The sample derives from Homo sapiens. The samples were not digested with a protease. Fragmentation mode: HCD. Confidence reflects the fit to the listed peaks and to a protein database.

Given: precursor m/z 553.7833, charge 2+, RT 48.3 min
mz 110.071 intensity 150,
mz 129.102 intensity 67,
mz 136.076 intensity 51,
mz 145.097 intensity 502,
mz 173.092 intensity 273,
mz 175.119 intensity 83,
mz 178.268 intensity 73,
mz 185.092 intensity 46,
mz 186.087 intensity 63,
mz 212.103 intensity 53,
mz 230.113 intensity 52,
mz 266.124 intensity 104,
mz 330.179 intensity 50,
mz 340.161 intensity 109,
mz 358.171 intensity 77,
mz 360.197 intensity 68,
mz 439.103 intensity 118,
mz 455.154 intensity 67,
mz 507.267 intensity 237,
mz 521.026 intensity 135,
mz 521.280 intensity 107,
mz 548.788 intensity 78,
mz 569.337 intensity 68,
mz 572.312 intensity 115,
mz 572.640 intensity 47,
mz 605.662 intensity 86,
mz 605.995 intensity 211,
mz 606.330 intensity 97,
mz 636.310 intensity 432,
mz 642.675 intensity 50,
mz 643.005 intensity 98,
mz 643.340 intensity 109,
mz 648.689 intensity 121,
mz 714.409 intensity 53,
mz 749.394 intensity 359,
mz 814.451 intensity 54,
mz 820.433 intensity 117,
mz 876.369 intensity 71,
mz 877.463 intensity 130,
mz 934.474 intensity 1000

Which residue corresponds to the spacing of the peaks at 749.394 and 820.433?
A difference of 71.039 is observed; it matches alanine (A), residue mass 71.037.

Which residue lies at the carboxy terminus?
Arginine [R].

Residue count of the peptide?
Residue count: 11.

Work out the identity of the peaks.
175.119 is y1 +R, 360.197 is y3 +GQ, 507.267 is y4 +F, 636.310 is y5 +E, 749.394 is y6 +I, 820.433 is y7 +A, 934.474 is y9 +GG, 173.092 is b2 +TA, 230.113 is b3 +G, 358.171 is b5 +GA, 212.103 is b3-H2O, 340.161 is b5-H2O, 145.097 is a2, 330.179 is a5, 186.087 is internal GQ

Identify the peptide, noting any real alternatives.
TAGGAIEFGQR (0.99)

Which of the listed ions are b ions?
b2, b3 and b5.

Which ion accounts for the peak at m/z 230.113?
Ion: b3. m/z: 230.113. Corresponds to the first 3 residues (TAG), charge 1+.